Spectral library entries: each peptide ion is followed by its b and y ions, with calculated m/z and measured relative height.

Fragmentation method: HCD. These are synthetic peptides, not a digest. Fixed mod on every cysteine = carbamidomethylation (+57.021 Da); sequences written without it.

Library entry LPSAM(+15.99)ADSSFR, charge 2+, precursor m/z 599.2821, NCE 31
* 175.119; 4 <y1+>
* 211.144; 9 <b2+>
* 298.176; 5 <b3+>
* 322.187; 1 <y2+>
* 369.213; 3 <b4+>
* 409.219; 2 <y3+>
* 415.179; 3 <y7++>
* 450.698; 2 <y8++>
* 494.214; 2 <y9++>
* 496.251; 11 <y4+>
* 516.249; 2 <b5+>
* 542.740; 100 <y10++>
* 611.278; 7 <y5+>
* 682.315; 12 <y6+>
* 702.313; 2 <b7+>
* 829.351; 9 <y7+>
* 900.388; 9 <y8+>
* 987.420; 21 <y9+>
* 1084.473; 5 <y10+>

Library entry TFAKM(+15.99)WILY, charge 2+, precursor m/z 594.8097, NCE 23
* 182.081; 41 <y1+>
* 249.123; 22 <b2+>
* 295.165; 76 <y2+>
* 320.160; 5 <b3+>
* 391.189; 5 <b6++>
* 408.249; 2 <y3+>
* 447.731; 47 <b7++>
* 470.752; 1 <y7++>
* 504.273; 56 <b8++>
* 544.286; 4 <y8++>
* 741.364; 1 <y5+>
* 781.370; 14 <b6+>
* 869.459; 6 <y6+>
* 894.454; 100 <b7+>
* 940.496; 34 <y7+>
* 1007.538; 36 <b8+>
* 1087.564; 1 <y8+>

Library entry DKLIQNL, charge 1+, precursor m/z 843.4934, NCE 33
* 132.102; 10 <y1+>
* 244.129; 62 <b2+>
* 246.145; 21 <y2+>
* 357.213; 100 <b3+>
* 374.203; 31 <y3+>
* 470.297; 65 <b4+>
* 487.287; 8 <y4+>
* 598.356; 22 <b5+>
* 600.372; 3 <y5+>
* 712.399; 10 <b6+>
* 728.466; 4 <y6+>

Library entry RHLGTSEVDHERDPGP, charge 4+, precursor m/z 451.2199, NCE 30
* 116.071; 42 <y1+>
* 147.587; 16 <b2++>
* 173.092; 18 <y2+>
* 204.129; 15 <b3++>
* 232.640; 22 <b4++>
* 270.145; 32 <y3+>
* 283.164; 7 <b5++>
* 294.167; 100 <b2+>
* 326.680; 3 <b6++>
* 378.188; 3 <b10+++>
* 391.201; 20 <b7++>
* 404.191; 27 <y7++>
* 407.251; 9 <b3+>
* 421.202; 3 <b11+++>
* 440.735; 3 <b8++>
* 461.704; 6 <y8++>
* 464.273; 12 <b4+>
* 473.236; 3 <b12+++>
* 498.249; 13 <b9++>
* 511.239; 14 <y9++>
* 511.578; 41 <b13+++>
* 541.273; 20 <y5+>
* 543.929; 8 <b14+++>
* 562.936; 35 <b15+++>
* 565.320; 8 <b5+>
* 575.760; 11 <y10++>
* 619.276; 40 <y11++>
* 669.800; 28 <y12++>
* 670.315; 49 <y6+>
* 698.310; 59 <y13++>
* 754.852; 4 <y14++>
* 766.864; 4 <b13++>
* 781.395; 16 <b7+>
* 807.374; 14 <y7+>
* 922.401; 16 <y8+>
* 995.490; 3 <b9+>
* 1021.470; 4 <y9+>

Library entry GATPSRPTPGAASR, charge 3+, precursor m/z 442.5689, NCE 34
* 129.066; 5 <b2+>
* 175.119; 9 <y1+>
* 230.114; 7 <b3+>
* 262.151; 2 <y2+>
* 279.653; 11 <y6++>
* 333.188; 6 <y3+>
* 404.225; 3 <y4+>
* 461.247; 15 <y5+>
* 500.270; 16 <y10++>
* 548.797; 100 <y11++>
* 558.299; 12 <y6+>
* 599.320; 11 <y12++>
* 756.400; 6 <y8+>

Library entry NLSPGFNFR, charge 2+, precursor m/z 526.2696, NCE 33
* 175.119; 9 <y1+>
* 228.134; 57 <b2+>
* 315.166; 13 <b3+>
* 322.187; 3 <y2+>
* 369.190; 31 <y6++>
* 412.219; 1 <b4+>
* 412.706; 7 <y7++>
* 436.230; 5 <y3+>
* 583.299; 5 <y4+>
* 640.320; 19 <y5+>
* 737.373; 100 <y6+>
* 824.405; 58 <y7+>

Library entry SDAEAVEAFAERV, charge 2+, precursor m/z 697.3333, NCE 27
* 118.086; 1 <y1+>
* 203.066; 18 <b2+>
* 274.103; 31 <b3+>
* 274.187; 9 <y2+>
* 403.146; 25 <b4+>
* 403.230; 9 <y3+>
* 474.183; 40 <b5+>
* 474.267; 24 <y4+>
* 560.785; 1 <y10++>
* 573.251; 18 <b6+>
* 596.304; 1 <y11++>
* 621.336; 35 <y5+>
* 638.794; 1 <b12++>
* 692.373; 48 <y6+>
* 702.294; 7 <b7+>
* 773.331; 6 <b8+>
* 821.415; 100 <y7+>
* 920.484; 62 <y8+>
* 991.521; 48 <y9+>
* 1120.563; 13 <y10+>
* 1191.600; 5 <y11+>

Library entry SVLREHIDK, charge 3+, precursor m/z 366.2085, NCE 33
* 147.113; 63 <y1+>
* 187.108; 16 <b2+>
* 188.116; 1 <y3++>
* 256.645; 3 <y4++>
* 262.140; 100 <y2+>
* 300.192; 1 <b3+>
* 361.701; 4 <b6++>
* 375.224; 20 <y3+>
* 455.759; 58 <y7++>
* 475.756; 3 <b8++>
* 505.293; 10 <y8++>
* 512.283; 5 <y4+>
* 585.336; 9 <b5+>
* 641.325; 5 <y5+>
* 722.394; 20 <b6+>
* 797.426; 2 <y6+>
* 910.510; 1 <y7+>

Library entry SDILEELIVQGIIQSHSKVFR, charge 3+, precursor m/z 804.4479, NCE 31
* 175.119; 14 <y1+>
* 203.066; 13 <b2+>
* 316.150; 90 <b3+>
* 322.187; 7 <y2+>
* 429.234; 22 <b4+>
* 551.312; 11 <y9++>
* 558.277; 15 <b5+>
* 607.854; 5 <y10++>
* 636.365; 47 <y11++>
* 687.320; 27 <b6+>
* 700.394; 41 <y12++>
* 749.928; 100 <y13++>
* 800.404; 17 <b7+>
* 806.470; 79 <y14++>
* 860.474; 14 <y7+>
* 863.012; 61 <y15++>
* 913.488; 6 <b8+>
* 927.533; 81 <y16++>
* 988.532; 21 <y8+>
* 992.055; 100 <y17++>
* 1048.597; 54 <y18++>
* 1101.616; 26 <y9+>
* 1271.722; 26 <y11+>
* 1399.781; 14 <y12+>
* 1498.849; 10 <y13+>